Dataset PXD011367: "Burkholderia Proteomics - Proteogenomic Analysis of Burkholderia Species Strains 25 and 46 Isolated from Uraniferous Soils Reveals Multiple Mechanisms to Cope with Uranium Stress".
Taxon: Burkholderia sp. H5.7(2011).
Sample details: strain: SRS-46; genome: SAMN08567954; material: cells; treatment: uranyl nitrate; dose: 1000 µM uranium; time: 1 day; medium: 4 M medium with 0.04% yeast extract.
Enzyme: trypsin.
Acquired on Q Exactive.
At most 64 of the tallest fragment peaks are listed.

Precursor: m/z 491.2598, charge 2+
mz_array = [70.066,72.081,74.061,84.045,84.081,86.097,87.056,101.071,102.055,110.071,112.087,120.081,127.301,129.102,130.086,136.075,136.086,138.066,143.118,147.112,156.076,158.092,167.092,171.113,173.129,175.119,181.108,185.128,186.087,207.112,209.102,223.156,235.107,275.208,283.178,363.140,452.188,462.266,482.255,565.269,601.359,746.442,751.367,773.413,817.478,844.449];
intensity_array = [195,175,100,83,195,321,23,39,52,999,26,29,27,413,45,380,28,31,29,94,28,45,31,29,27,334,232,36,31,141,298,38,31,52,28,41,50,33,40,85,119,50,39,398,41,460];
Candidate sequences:
#1 HAD[Carbamidomethyl]ALIER, 0.90
PTMs: carbamidomethylation on D3 | Elemental formula: C41H68N14O14 | Theoretical neutral mass: 980.5039 Da | Precursor error: +1.1 ppm | Share of listed intensity explained: 60% | Cleavages seen: 6 of 7 | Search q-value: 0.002 | Neutral mass: 980.505 Da | Order not fixed by the main ion series: I6-E7
Fragment ions: 110.071 -> imm(H), 844.449 -> y7+, 773.413 -> y6+, 175.119 -> y1+, 86.097 -> imm(L/I), 209.102 -> b2+, 181.108 -> a2+, 601.359 -> y5+, 565.269 -> b5+, 84.045 -> imm(E-H2O), 102.055 -> imm(E), 452.188 -> b4+, 158.092 -> y1-NH3+, 363.140 -> b3-H2O+, 482.255 -> parent-H2O++, 185.128 -> AL internal, 112.087 -> imm(R-NH3)